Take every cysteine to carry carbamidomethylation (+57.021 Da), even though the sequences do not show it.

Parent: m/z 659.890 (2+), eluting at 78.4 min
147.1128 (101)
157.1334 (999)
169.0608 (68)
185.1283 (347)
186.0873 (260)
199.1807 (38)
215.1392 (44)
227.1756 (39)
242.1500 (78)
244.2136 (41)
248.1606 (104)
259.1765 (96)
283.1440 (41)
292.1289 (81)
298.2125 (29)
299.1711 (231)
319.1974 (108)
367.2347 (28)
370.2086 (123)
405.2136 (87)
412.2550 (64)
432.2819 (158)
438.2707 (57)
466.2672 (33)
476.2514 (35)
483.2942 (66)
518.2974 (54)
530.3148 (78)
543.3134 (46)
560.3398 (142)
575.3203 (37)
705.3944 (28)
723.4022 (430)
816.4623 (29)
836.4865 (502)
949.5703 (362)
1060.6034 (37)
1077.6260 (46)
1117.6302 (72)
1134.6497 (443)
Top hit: AIGQLLYQLATK
Conf.: confident
Calculated mass: 1317.7656 Da; Bond coverage: 10 of 11; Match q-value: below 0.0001; From protein: glutamine--tRNA ligase (EHI_062700, C4M1P6); Residues whose order the peaks leave open: A1-I2
Fragment annotation: 147.1128 -> y1, 157.1334 -> a2, 185.1283 -> b2, 186.0873 -> GQ internal, 199.1807 -> LL-CO internal, 227.1756 -> LL internal, 242.1500 -> b3, 248.1606 -> y2, 292.1289 -> YQ internal, 299.1711 -> IGQ internal, 319.1974 -> y3, 370.2086 -> b4, 405.2136 -> LYQ internal, 412.2550 -> IGQL internal, 432.2819 -> y4, 466.2672 -> b5-NH3, 476.2514 -> YQLA internal, 483.2942 -> b5, 518.2974 -> QLLY internal, 530.3148 -> y9-H2O(2+), 543.3134 -> y5-NH3, 560.3398 -> y5, 705.3944 -> y6-H2O, 723.4022 -> y6, 836.4865 -> y7, 949.5703 -> y8, 1060.6034 -> y9-NH3, 1077.6260 -> y9, 1117.6302 -> y10-NH3, 1134.6497 -> y10

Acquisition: In terms of species, the sample is from Entamoeba histolytica HM-1:IMSS. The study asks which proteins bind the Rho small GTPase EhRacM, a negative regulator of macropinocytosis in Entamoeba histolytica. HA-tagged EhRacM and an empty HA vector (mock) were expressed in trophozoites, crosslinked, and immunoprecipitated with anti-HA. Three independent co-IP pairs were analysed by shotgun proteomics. Conditions of this sample: strain: HM-1:IMSS; material: trophozoites; genotype: empty vector (pEhEx-HA mock); treatment: DSP crosslinking; medium: BIS medium; extract: anti-HA co-immunoprecipitation eluate. Peptides were produced with trypsin as the protease. Acquisition instrument: Orbitrap Fusion Lumos.